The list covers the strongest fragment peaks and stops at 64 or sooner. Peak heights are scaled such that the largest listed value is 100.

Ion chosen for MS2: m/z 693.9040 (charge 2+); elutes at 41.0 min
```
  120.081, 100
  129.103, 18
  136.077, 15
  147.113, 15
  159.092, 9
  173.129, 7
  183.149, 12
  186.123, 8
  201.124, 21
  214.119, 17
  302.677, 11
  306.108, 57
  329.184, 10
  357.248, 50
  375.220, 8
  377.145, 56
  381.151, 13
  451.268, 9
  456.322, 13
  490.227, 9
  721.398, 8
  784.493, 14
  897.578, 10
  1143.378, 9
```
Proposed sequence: [+43.0058]-DFALLSLQVPLK
Estimated probability: 85%
Other candidates: none close
Formula: C65H107N15O18 | Calculated mass: 1385.7919 Da | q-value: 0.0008
Fragment assignments:
```
  120.081, 100 imm. F
  129.103, 18 y(1)-H2O
  136.077, 15 unassigned
  147.113, 15 y(1)
  159.092, 9 unassigned
  173.129, 7 internal LS-CO
  183.149, 12 unassigned
  186.123, 8 unassigned
  201.124, 21 internal LS
  214.119, 17 unassigned
  302.677, 11 unassigned
  306.108, 57 b(2)
  329.184, 10 internal SLQ
  357.248, 50 y(3)
  375.220, 8 unassigned
  377.145, 56 b(3)
  381.151, 13 unassigned
  451.268, 9 unassigned
  456.322, 13 y(4)
  490.227, 9 b(4)
  721.398, 8 unassigned
  784.493, 14 y(7)
  897.578, 10 y(8)
  1143.378, 9 unassigned
```

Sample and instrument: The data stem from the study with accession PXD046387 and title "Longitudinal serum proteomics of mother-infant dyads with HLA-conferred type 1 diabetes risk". Sample organism: Homo sapiens. Digestion protease: trypsin. Acquisition: HCD on Q Exactive HF.